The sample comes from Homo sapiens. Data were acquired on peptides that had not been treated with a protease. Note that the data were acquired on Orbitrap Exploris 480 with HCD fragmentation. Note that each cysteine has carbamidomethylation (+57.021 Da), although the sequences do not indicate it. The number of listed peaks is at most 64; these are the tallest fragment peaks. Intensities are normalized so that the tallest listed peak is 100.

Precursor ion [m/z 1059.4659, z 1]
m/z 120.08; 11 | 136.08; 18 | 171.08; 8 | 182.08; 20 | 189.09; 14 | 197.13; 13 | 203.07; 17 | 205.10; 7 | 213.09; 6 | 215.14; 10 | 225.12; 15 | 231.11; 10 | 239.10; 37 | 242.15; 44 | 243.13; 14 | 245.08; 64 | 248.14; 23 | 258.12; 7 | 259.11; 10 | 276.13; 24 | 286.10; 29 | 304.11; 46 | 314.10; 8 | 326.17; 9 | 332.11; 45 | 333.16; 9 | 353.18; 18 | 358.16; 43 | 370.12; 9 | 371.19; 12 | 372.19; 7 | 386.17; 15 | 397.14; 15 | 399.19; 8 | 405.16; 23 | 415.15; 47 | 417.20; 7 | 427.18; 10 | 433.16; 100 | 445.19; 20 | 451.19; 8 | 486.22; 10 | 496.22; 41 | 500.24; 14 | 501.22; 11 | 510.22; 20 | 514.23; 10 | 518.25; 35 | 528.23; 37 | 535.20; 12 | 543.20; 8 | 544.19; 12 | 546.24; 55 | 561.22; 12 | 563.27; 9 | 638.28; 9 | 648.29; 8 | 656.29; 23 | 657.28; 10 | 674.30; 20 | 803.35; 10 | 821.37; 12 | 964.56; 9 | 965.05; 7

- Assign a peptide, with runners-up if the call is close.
  TSDELQFGY
How sure: confident

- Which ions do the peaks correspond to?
  imm. F 120.08, imm. Y 136.08, y(1) 182.08, b(2) 189.09, y(2) 239.10, b(3) 304.11, int. SDE-H2O 314.10, int. SDE 332.11, int. QFG 333.16, int. ELQ-H2O 353.18, int. DEL 358.16, int. ELQ 371.19, y(3) 386.17, a(4) 405.16, b(4)-H2O 415.15, b(4) 433.16, int. SDEL 445.19, y(4)-H2O 496.22, y(4) 514.23, a(5) 518.25, b(5)-H2O 528.23, b(5) 546.24, b(6)-H2O 656.29, b(6)-NH3 657.28, b(6) 674.30, b(7)-H2O 803.35, b(7) 821.37

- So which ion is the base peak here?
  Identity of m/z 433.16: b(4) - the first 4 residues (TSDE), charge 1+.